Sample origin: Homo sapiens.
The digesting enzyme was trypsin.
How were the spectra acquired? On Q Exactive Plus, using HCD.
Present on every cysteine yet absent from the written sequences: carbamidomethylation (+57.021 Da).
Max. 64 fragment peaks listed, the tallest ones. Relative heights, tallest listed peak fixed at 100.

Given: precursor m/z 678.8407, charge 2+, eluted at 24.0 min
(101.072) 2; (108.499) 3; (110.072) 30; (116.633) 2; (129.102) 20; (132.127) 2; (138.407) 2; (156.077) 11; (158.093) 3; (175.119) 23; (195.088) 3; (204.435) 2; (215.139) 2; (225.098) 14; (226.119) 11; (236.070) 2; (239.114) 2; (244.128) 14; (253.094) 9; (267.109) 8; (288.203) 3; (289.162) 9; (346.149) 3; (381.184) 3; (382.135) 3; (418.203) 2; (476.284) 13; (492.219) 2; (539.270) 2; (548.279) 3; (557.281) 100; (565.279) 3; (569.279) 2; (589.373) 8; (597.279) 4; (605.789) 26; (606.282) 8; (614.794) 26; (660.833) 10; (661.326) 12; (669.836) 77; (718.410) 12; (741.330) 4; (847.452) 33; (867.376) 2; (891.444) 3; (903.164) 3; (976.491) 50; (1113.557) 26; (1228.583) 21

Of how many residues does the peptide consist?
Its length is 11 residues.

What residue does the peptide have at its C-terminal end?
Arginine, i.e. R.

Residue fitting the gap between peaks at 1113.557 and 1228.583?
The gap comes to 115.026. The residue that fits is asparagine (N) with deamidation, residue mass 115.027.

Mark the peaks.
[(175.119, "y1"), (288.203, "y2"), (476.284, "y4"), (589.373, "y5"), (718.410, "y6"), (847.452, "y7"), (976.491, "y8"), (1113.557, "y9"), (557.281, "y9^2"), (1228.583, "y10"), (614.794, "y10^2"), (244.128, "b2"), (158.093, "y1-NH3"), (548.279, "y9-H2O^2"), (605.789, "y10-H2O^2"), (606.282, "y10-NH3^2"), (226.119, "b2-H2O"), (492.219, "b4-H2O"), (669.836, "precursor-H2O^2"), (215.139, "int(TL)"), (225.098, "int(N[Deamidated]H-CO)"), (239.114, "int(HE-CO)"), (253.094, "int(N[Deamidated]H)"), (267.109, "int(HE)"), (382.135, "int(N[Deamidated]HE)"), (110.072, "imm. H")]

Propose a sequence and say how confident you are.
KN[Deamidated]HEEEISTLR, 99%

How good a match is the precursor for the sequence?
Computed m/z 678.8413, giving -0.9 ppm error.

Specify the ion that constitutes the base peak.
The ion y9^2 accounts for m/z 557.281: the last 9 residues (HEEEISTLR), charge 2+.

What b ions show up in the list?
b2.